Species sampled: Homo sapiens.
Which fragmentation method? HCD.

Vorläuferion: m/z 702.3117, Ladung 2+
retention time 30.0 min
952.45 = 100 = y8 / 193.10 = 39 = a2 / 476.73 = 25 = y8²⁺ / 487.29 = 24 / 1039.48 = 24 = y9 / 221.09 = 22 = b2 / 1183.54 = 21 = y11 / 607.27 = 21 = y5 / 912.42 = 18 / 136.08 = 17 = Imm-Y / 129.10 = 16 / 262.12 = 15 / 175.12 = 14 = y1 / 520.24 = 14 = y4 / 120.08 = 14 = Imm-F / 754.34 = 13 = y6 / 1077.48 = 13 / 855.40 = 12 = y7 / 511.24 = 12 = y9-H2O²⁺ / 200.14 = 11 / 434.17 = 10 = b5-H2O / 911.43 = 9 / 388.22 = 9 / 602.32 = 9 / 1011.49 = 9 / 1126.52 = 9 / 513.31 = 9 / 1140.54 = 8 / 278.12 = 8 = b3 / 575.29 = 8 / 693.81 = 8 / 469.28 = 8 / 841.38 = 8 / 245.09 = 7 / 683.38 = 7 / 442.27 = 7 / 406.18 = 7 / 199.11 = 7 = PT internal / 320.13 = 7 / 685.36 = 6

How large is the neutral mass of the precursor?
1402.609 Da = 2 × (m/z − 1.00728).

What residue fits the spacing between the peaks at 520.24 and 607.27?
The match is serine (S): gap 87.03, residue mass 87.03.

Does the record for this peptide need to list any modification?
Yes. Reportable: deamidation on Q10.

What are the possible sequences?
GYGSSPTFSQ[+0.9840]TDR [99%]

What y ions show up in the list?
y1, y4, y5, y6, y7, y8, y9 and y11.

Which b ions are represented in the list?
b2 and b3.

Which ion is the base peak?
m/z 952.45: y8, the last 8 residues (PTFSQTDR), charge 1+.